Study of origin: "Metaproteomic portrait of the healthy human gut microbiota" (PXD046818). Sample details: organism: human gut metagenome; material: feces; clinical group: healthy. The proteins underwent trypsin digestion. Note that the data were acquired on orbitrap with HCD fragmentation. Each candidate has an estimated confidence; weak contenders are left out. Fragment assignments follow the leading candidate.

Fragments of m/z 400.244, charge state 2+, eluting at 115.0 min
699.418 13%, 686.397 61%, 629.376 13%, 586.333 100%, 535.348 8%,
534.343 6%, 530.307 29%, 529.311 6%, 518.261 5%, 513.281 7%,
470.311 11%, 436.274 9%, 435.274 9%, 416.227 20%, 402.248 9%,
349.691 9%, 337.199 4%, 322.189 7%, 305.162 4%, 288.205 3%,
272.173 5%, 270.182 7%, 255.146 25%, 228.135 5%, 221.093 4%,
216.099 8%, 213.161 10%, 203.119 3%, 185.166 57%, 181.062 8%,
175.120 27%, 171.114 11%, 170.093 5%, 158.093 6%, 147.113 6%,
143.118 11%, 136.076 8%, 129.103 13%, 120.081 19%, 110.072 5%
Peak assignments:
- 143.118: a2+
- 158.093: y1-NH3+
- 171.114: b2+
- 175.120: y1+
- 270.182: b3+
- 288.205: y2+
- 402.248: y3+
- 513.281: y4-NH3+
- 530.307: y4+
- 629.376: y5+
- 686.397: y6+
Ranking:
#1 IGVQNLR (99%)
Formula: C34H62N12O10; Intensity explained: 32%; Bonds covered: 6 of 6; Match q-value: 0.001; Precursor neutral mass: 798.473 Da